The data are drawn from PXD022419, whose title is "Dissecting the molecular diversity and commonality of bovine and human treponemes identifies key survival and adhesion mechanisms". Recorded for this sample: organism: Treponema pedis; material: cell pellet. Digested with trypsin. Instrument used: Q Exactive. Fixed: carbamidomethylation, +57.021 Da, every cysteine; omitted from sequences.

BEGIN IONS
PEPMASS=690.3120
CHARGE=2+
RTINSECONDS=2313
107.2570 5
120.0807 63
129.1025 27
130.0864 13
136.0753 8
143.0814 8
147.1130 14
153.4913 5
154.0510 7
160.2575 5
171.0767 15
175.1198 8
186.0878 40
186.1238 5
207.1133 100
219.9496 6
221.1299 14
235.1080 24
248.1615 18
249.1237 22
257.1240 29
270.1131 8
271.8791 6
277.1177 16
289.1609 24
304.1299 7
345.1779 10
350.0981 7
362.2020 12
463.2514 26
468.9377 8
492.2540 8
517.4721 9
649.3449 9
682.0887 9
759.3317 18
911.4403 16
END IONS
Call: SFSM(+15.99)DFSVTNTK
Assignment confidence: 99%
PTMs: oxidation on M4 | Chemical formula: C59H90N14O22S | Error: +1.4 ppm | Share of listed intensity explained: 54% | Observed mass: 1378.609 Da | Order not shown by the fragments: S1-F2, S3-M4, D5-F6, S7-V8
Matched peaks: 147.1130 y1, 248.1615 y2, 362.2020 y3, 463.2514 y4, 649.3449 y6, 911.4403 y8, 235.1080 b2, 129.1025 y1-H2O, 130.0864 y1-NH3, 345.1779 y3-NH3, 304.1299 b3-H2O, 207.1133 a2, 120.0807 immonium F